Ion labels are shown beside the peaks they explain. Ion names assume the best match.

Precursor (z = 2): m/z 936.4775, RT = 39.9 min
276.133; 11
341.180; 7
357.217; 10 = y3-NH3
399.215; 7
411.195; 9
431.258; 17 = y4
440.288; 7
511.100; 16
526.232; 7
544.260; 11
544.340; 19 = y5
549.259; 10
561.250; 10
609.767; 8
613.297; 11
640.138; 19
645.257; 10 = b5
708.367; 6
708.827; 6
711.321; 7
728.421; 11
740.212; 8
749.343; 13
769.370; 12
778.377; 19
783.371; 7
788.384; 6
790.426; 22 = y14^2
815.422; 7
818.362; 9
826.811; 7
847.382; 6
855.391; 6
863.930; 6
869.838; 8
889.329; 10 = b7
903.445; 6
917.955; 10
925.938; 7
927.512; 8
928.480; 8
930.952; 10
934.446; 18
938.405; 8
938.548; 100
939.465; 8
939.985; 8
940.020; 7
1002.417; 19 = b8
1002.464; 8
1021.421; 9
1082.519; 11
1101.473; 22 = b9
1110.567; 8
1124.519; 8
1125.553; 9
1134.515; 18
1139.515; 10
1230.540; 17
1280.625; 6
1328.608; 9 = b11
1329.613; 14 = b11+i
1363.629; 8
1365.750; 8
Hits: {"YESQHDEIVQVIGNLK": "highly likely, 90%"}
Theoretical neutral mass: 1870.9425 Da
Mass error: -1.1 ppm
Share of listed intensity explained: 20%
Cleavages seen: 7 of 15
Neutral mass: 1870.940 Da
Order taken from the database: Y1-E2, S3-H5, D6-E7, Q10-V11, G13-K16

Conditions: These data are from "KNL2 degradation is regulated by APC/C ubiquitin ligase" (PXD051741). Origin (species): Arabidopsis thaliana. GS-tagged KNL2 was affinity-purified on IgG magnetic beads from PSB-D cell extracts, separated by SDS-PAGE, and the gel lanes were sliced and digested in-gel with trypsin. Peptides were run on a C18 nanoLC coupled to a maXis plus UHR-QTOF with DDA and CID. Conditions of this sample: extract: IgG bead affinity purification, in-gel tryptic digest. The proteins underwent trypsin digestion. Mass spectrometer: maXis.